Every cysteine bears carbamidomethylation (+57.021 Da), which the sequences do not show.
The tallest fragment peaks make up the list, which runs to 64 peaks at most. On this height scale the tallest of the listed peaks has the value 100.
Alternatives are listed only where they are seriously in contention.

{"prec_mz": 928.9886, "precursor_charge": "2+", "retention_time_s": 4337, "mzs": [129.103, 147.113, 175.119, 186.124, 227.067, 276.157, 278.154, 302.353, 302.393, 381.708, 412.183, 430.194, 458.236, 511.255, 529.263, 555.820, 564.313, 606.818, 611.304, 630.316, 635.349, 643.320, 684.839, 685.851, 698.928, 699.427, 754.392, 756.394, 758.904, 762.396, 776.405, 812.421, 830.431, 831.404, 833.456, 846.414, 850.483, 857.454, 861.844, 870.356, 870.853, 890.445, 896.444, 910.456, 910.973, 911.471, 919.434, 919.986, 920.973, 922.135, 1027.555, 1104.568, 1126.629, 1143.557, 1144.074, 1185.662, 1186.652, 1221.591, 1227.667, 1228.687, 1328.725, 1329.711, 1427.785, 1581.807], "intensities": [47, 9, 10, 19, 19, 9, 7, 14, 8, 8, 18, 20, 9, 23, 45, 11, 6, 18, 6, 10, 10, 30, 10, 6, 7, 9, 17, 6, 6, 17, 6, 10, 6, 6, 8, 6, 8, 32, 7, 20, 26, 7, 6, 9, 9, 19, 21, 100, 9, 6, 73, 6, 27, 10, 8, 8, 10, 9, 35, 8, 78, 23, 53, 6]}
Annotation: 175.119 = y_1, 186.124 = internal GK, 227.067 = b_2-H2O, 412.183 = b_4-H2O, 430.194 = b_4, 458.236 = y_4, 511.255 = b_5-H2O, 529.263 = b_5, 630.316 = b_6, 643.320 = y_6, 756.394 = y_7, 812.421 = b_8-H2O, 830.431 = b_8, 850.483 = y_17++, 857.454 = y_8, 911.471 = b_9-H2O, 919.986 = prec-H2O++, 1027.555 = y_10, 1126.629 = y_11, 1227.667 = y_12, 1328.725 = y_13, 1427.785 = y_14
Best match: [Acetyl]-DSGKVTTVVATLGQGPER (prob. 99%)
Modified residues: acetylation on the N-terminus
Monoisotopic mass: 1855.9640 Da
Error: -0.7 ppm
Backbone bonds with an ion: 11 of 17
Organism: Homo sapiens
Residues whose order the peaks leave open: S2-K4, V9-A10, G13-Q14, G15-E17

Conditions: The sample derives from Homo sapiens. Sample conditions: material: cultured breast cancer cells. Cleaved with trypsin. Precursor fragmentation: HCD.